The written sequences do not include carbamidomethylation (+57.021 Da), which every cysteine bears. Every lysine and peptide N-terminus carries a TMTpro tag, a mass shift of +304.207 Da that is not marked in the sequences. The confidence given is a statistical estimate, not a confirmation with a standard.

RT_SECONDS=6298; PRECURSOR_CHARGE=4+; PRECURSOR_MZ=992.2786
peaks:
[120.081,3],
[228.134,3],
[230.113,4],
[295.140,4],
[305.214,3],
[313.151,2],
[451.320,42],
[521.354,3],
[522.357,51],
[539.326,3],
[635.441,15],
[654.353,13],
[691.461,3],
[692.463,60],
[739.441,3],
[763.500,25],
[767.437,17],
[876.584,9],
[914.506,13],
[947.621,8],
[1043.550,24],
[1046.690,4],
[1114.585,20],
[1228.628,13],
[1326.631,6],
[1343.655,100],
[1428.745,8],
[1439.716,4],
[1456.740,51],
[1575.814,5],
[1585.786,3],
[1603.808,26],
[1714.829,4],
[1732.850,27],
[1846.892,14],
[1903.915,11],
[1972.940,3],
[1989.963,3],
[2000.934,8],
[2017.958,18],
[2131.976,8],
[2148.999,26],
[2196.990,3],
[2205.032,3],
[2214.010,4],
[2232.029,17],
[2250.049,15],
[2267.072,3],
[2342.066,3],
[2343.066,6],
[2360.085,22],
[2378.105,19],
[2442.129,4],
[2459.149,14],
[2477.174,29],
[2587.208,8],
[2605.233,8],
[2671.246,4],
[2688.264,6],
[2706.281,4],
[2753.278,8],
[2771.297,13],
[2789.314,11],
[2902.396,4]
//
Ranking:
* PHDIFEANDLFENGNMTQVQTTLVALAGLAK [0.65]
* HPDIFEANDLFENGNMTQVQTTLVALAGLAK [0.30]
Two adjacent residues could be the other way round.
Fragment assignments, taking the likeliest candidate: b9 1343.655; y4 692.463; b10 1456.740; y2 522.357; y1 451.320; b19 2477.174; b12 1732.850; b11 1603.808; b16 2148.999; y5 763.500; b6 1043.550; b18-H2O 2360.085; b7 1114.585; b18 2378.105; b15 2017.958; b17-H2O 2232.029; b4 767.437; b17 2250.049; y3 635.441; b13 1846.892; b19-H2O 2459.149; b3 654.353; b8 1228.628; b5 914.506; b14 1903.915; b22-H2O 2789.314; y6 876.584; y7 947.621; b16-NH3 2131.976; a10 1428.745; b20 2605.233; b15-NH3 2000.934; b20-H2O 2587.208; b21-H2O 2688.264; b9-NH3 1326.631; a11 1575.814; b10-NH3 1439.716; b12-H2O 1714.829; b21 2706.281; y8 1046.690; b23-H2O 2902.396; int TQ 230.113; a15 1989.963; b11-H2O 1585.786; int QV 228.134; b2 539.326; cleaved tag 305.214; imm F 120.081; a4 739.441

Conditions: Sample species: Rattus norvegicus. Sample conditions: material: hippocampus; time: young adult (8 weeks old at start); tmt mix: ethanol gavage and water gavage rats; fraction: 13. The protein sample was treated with trypsin for digestion. Instrument of acquisition: Q Exactive HF.